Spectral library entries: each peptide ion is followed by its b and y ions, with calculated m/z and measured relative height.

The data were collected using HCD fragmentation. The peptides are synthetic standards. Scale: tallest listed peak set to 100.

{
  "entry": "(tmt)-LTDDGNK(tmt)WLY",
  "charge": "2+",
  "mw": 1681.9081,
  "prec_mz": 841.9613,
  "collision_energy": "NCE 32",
  "peak_mz": [343.254, 444.302, 559.329, 601.843, 674.356, 694.882, 731.377, 751.424, 838.502, 845.420, 952.545, 1009.567, 1124.594, 1202.678, 1239.621, 1340.668],
  "abundance": [23, 9, 39, 41, 59, 90, 3, 100, 10, 9, 3, 47, 28, 3, 9, 26],
  "label": ["b1+", "b2+", "b3+", "b7++", "b4+", "b8++", "b5+", "b9++", "y4+", "b6+", "y5+", "y6+", "y7+", "b7+", "y8+", "y9+"]
}

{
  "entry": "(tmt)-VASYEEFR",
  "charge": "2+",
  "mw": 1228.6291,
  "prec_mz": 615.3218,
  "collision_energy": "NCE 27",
  "peak_mz": [175.119, 322.187, 329.239, 400.276, 451.230, 487.308, 580.273, 650.371, 743.336, 779.414, 830.368, 901.405, 908.456, 1055.525],
  "abundance": [24, 100, 22, 11, 16, 7, 2, 11, 2, 25, 7, 23, 67, 8],
  "label": ["y1+", "y2+", "b1+", "b2+", "y3+", "b3+", "y4+", "b4+", "y5+", "b5+", "y6+", "y7+", "b6+", "b7+"]
}

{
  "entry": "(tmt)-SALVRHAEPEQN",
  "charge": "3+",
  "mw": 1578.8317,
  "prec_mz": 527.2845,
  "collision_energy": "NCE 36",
  "peak_mz": [133.061, 261.119, 317.202, 378.750, 388.239, 447.280, 482.798, 487.215, 501.323, 547.319, 595.846, 600.392, 660.367, 724.396, 756.493, 1093.632],
  "abundance": [17, 3, 2, 6, 2, 12, 16, 3, 4, 100, 9, 2, 61, 15, 3, 2],
  "label": ["y1+", "y2+", "b1+", "b5++", "b2+", "b6++", "b7++", "y4+", "b3+", "b8++", "b9++", "b4+", "b10++", "b11++", "b5+", "b8+"]
}

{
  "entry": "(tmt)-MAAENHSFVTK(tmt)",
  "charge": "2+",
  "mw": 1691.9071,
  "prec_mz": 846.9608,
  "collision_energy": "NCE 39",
  "peak_mz": [361.211, 376.276, 432.248, 442.218, 474.279, 477.323, 485.734, 503.285, 576.392, 632.328, 723.460, 746.370, 810.492, 883.429, 947.551, 970.461, 1061.594, 1117.530, 1190.637, 1216.598, 1261.674, 1332.711],
  "abundance": [95, 92, 100, 9, 6, 95, 15, 74, 54, 87, 48, 85, 74, 40, 29, 36, 17, 19, 5, 14, 8, 9],
  "label": ["b1+", "y1+", "b2+", "b6++", "y6++", "y2+", "b7++", "b3+", "y3+", "b4+", "y4+", "b5+", "y5+", "b6+", "y6+", "b7+", "y7+", "b8+", "y8+", "b9+", "y9+", "y10+"]
}

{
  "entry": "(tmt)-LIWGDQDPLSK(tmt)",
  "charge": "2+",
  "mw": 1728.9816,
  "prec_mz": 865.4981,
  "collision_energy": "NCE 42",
  "peak_mz": [343.254, 376.276, 456.338, 463.308, 576.392, 642.418, 673.445, 699.439, 788.472, 814.466, 916.530, 942.525, 1057.552, 1088.578, 1274.658],
  "abundance": [100, 20, 40, 24, 4, 6, 47, 3, 2, 9, 2, 2, 8, 2, 1],
  "label": ["b1+", "y1+", "b2+", "y2+", "y3+", "b3+", "y4+", "b4+", "y5+", "b5+", "y6+", "b6+", "b7+", "y8+", "y9+"]
}

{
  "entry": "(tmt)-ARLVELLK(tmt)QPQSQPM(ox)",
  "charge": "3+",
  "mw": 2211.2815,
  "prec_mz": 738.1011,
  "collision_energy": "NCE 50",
  "peak_mz": [166.053, 229.158, 263.106, 285.700, 301.207, 335.234, 399.755, 456.297, 457.308, 512.839, 570.393, 669.461, 691.468, 755.498, 798.503, 911.588, 1024.672],
  "abundance": [100, 14, 99, 2, 18, 3, 19, 7, 18, 5, 6, 10, 10, 5, 22, 7, 7],
  "label": ["y1+", "b2++", "y2+", "b3++", "b1+", "b4++", "b5++", "b6++", "b2+", "b7++", "b3+", "b4+", "b8++", "b9++", "b5+", "b6+", "b7+"]
}

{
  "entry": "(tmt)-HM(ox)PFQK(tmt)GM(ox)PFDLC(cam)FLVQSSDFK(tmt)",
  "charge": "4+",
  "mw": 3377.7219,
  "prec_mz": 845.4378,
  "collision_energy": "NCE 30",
  "peak_mz": [367.229, 376.276, 379.696, 443.726, 470.750, 483.258, 514.265, 520.285, 523.344, 602.974, 622.355, 638.371, 640.669, 650.865, 694.012, 724.383, 725.403, 743.035, 780.730, 812.435, 813.752, 903.957, 923.478, 940.494, 960.499, 1039.562, 1040.515, 1068.521, 1114.049, 1152.646, 1170.591, 1220.125],
  "abundance": [7, 63, 2, 2, 8, 4, 10, 5, 66, 32, 8, 40, 19, 3, 39, 36, 65, 40, 21, 100, 5, 25, 32, 69, 23, 28, 40, 11, 39, 7, 36, 19],
  "label": ["b1+", "y1+", "b4++", "b5++", "y6++", "b8+++", "b2+", "y7++", "y2+", "b11+++", "b6++", "y3+", "b12+++", "b7++", "b13+++", "b8++", "y4+", "b14+++", "b15+++", "y5+", "b16+++", "b11++", "y19+++", "y6+", "b12++", "y7+", "b13++", "y16++", "b14++", "y8+", "b15++", "b16++"]
}

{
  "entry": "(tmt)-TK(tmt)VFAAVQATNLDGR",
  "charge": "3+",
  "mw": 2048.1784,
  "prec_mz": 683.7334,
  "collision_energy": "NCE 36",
  "peak_mz": [175.119, 232.140, 331.218, 344.742, 347.167, 394.276, 460.251, 467.810, 503.328, 538.847, 574.294, 588.381, 652.411, 675.342, 687.929, 738.453, 746.379, 795.474, 852.016, 859.991, 874.438, 909.530, 934.613, 938.041, 973.506, 1005.650, 1044.543, 1076.687, 1115.580, 1175.755, 1262.649, 1303.814, 1361.717],
  "abundance": [12, 100, 4, 13, 6, 23, 4, 44, 55, 94, 7, 49, 49, 17, 19, 8, 30, 7, 2, 4, 32, 12, 5, 7, 17, 8, 18, 15, 15, 11, 11, 3, 4],
  "label": ["y1+", "y2+", "b1+", "b2++", "y3+", "b3++", "y4+", "b4++", "b5++", "b6++", "y5+", "b7++", "b8++", "y6+", "b9++", "b10++", "y7+", "b11++", "b12++", "y14++", "y8+", "b13++", "b4+", "b14++", "y9+", "b5+", "y10+", "b6+", "y11+", "b7+", "y12+", "b8+", "y13+"]
}

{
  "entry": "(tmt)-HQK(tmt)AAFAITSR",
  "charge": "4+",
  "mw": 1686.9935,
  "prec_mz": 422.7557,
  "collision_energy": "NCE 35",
  "peak_mz": [175.119, 184.118, 238.645, 248.147, 262.151, 284.853, 308.532, 332.211, 363.199, 367.229, 381.234, 404.913, 426.776, 462.295, 476.283, 495.288, 497.814, 547.320, 571.348, 597.364, 606.866, 694.388, 765.425, 836.462],
  "abundance": [35, 6, 2, 31, 14, 87, 97, 44, 76, 36, 5, 1, 36, 42, 51, 4, 100, 44, 52, 3, 26, 19, 6, 3],
  "label": ["y1+", "b1++", "y4++", "b2++", "y2+", "b3+++", "b4+++", "b5+++", "y3+", "b1+", "b6+++", "b7+++", "b3++", "b4++", "y4+", "b2+", "b5++", "y5+", "b6++", "y9++", "b7++", "y6+", "y7+", "y8+"]
}

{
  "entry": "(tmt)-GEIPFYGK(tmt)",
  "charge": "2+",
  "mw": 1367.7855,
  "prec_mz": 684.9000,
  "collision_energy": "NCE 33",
  "peak_mz": [287.192, 376.276, 416.234, 420.744, 433.297, 529.318, 596.361, 626.371, 743.429, 773.440, 840.482, 936.503, 953.566, 1082.608],
  "abundance": [5, 8, 85, 3, 23, 80, 16, 6, 5, 8, 100, 6, 13, 4],
  "label": ["b1+", "y1+", "b2+", "y5++", "y2+", "b3+", "y3+", "b4+", "y4+", "b5+", "y5+", "b6+", "y6+", "y7+"]
}